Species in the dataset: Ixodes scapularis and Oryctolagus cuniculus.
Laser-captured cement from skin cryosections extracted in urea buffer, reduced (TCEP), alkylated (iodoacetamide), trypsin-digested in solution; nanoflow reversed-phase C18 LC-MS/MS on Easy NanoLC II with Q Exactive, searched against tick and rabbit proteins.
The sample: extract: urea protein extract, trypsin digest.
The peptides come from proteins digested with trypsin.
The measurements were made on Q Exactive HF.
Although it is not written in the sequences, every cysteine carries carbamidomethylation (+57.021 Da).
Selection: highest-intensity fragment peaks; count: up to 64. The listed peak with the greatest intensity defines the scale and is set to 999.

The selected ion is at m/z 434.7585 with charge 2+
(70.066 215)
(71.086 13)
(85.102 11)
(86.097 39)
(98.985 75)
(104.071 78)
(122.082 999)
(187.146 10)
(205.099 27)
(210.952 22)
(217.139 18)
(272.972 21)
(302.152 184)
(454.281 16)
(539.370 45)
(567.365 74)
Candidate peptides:
#1 RPLSLPW | 95%
Modified residues: none
Molecular formula: C42H65N11O9
Calculated monoisotopic mass: 867.4967 Da
Precursor error: +6.6 ppm
Intensity explained: 32%
Bonds covered: 3 of 6
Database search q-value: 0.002
Precursor neutral mass: 867.502 Da
Residues the ladder does not order: R1-S4
Marked peaks: 70.07 is imm. P; 86.10 is imm. L/I; 205.10 is y1; 302.15 is y2; 454.28 is b4; 539.37 is a5; 567.37 is b5